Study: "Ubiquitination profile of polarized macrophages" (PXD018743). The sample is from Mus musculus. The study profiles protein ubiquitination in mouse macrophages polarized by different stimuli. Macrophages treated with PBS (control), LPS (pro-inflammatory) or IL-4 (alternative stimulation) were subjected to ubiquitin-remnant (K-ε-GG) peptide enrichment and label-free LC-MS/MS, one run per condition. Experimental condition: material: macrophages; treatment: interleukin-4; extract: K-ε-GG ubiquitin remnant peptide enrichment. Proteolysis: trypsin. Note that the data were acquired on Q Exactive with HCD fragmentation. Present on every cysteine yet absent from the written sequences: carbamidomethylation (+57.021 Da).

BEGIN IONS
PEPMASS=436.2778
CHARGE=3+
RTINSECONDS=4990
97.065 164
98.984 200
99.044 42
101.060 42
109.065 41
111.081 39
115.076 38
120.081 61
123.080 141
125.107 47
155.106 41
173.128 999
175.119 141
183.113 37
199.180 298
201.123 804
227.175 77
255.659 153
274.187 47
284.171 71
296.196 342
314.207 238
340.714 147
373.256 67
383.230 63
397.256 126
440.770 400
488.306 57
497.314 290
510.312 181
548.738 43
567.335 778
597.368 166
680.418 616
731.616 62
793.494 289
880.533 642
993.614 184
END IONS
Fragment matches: 173.128 is a2 | 201.123 is b2 | 567.335 is y5 | 880.533 is y8 | 680.418 is y6 | 440.770 is y8++ | 296.196 is b3-H2O | 199.180 is int IL-CO | 497.314 is y9++ | 793.494 is y7 | 314.207 is b3 | 993.614 is y9 | 510.312 is y4 | 597.368 is y11++ | 255.659 is y4++ | 340.714 is y6++ | 175.119 is y1 | 397.256 is y7++ | 227.175 is int IL | 284.171 is y5++ | 373.256 is y3 | 488.306 is y9-H2O++ | 274.187 is y2 | 183.113 is b2-H2O
Putative peptide: LSILSLLGHVVR
Match confidence: 99%
Lower-ranked matches: none
Modified residues: none; Formula: C60H107N17O15; Mass error: -1.3 ppm; Matched intensity: 87%; Bond coverage: 11 of 11; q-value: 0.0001; Taxon: Mus musculus; Measured neutral mass: 1305.812 Da; Residues the ladder does not order: none